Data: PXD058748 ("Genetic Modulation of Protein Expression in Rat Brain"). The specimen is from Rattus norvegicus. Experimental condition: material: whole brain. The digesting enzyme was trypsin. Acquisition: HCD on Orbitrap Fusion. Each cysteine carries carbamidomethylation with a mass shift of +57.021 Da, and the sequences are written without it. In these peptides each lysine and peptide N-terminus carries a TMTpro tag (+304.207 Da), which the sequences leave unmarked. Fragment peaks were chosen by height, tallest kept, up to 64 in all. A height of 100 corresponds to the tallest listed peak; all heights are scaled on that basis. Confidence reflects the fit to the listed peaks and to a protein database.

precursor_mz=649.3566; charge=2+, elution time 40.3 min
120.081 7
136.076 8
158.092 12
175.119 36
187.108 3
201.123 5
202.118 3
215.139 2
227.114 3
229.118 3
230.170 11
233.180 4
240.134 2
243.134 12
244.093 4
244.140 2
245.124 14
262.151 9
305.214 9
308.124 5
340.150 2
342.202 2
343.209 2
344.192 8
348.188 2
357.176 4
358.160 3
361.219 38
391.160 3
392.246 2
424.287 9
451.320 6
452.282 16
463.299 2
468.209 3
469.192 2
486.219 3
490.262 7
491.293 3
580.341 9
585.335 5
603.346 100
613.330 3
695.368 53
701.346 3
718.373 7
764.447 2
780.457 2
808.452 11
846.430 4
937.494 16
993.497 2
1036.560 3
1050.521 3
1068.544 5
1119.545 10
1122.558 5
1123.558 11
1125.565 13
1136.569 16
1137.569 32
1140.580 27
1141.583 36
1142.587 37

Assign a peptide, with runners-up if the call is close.
FQDIEVSR
Conf.: 99%

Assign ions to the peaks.
120.081 -> imm(F); 158.092 -> y1-NH3; 175.119 -> y1; 187.108 -> VS internal; 201.123 -> DI-CO internal; 215.139 -> IE-CO internal; 229.118 -> DI internal; 243.134 -> IE internal; 244.093 -> QD internal; 244.140 -> y2-H2O; 245.124 -> y2-NH3; 262.151 -> y2; 305.214 -> whole tag; 340.150 -> DIE-H2O internal; 342.202 -> IEV internal; 343.209 -> y3-H2O; 344.192 -> y3-NH3; 357.176 -> QDI internal; 358.160 -> DIE internal; 361.219 -> y3; 424.287 -> a1; 452.282 -> b1; 486.219 -> QDIE internal; 490.262 -> y4; 580.341 -> b2; 585.335 -> y5-H2O; 603.346 -> y5; 695.368 -> b3; 701.346 -> y6-NH3; 718.373 -> y6; 780.457 -> a4; 808.452 -> b4; 846.430 -> y7; 937.494 -> b5; 1036.560 -> b6